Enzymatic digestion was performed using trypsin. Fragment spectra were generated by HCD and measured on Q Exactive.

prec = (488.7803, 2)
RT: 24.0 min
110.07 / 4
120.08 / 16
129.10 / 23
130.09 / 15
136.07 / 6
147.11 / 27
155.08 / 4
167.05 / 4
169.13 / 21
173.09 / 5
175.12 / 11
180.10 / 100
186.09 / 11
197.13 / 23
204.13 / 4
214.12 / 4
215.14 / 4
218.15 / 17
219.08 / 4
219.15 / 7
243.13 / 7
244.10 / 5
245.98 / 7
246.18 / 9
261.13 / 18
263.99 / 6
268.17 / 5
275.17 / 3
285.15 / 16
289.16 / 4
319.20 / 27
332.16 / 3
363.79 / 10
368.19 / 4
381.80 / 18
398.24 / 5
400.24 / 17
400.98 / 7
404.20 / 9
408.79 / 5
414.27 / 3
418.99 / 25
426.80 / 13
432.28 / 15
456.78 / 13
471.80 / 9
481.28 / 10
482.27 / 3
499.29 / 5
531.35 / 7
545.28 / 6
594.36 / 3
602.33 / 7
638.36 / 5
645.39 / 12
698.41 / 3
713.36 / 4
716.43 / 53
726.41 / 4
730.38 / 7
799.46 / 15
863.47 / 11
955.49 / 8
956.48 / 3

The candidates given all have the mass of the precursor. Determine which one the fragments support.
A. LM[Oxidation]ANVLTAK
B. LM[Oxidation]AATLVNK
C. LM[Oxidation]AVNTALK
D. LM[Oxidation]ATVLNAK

A. Number of matched b and y ions: 11 for A, 6 for B, 8 for C and 7 for D.

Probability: 99%
Peak assignments: [(129.10, "y1-H2O"), (130.09, "y1-NH3"), (147.11, "y1"), (197.13, "b2-CH4SO"), (218.15, "y2"), (261.13, "b2"), (268.17, "b3-CH4SO"), (285.15, "ANV internal"), (319.20, "y3"), (332.16, "b3"), (398.24, "ANVL internal"), (414.27, "y4-H2O"), (432.28, "y4"), (456.78, "prec-CH4SO^2"), (481.28, "b5-CH4SO"), (531.35, "y5"), (545.28, "b5"), (594.36, "b6-CH4SO"), (645.39, "y6"), (698.41, "y7-H2O"), (716.43, "y7"), (799.46, "y8-CH4SO"), (863.47, "y8")]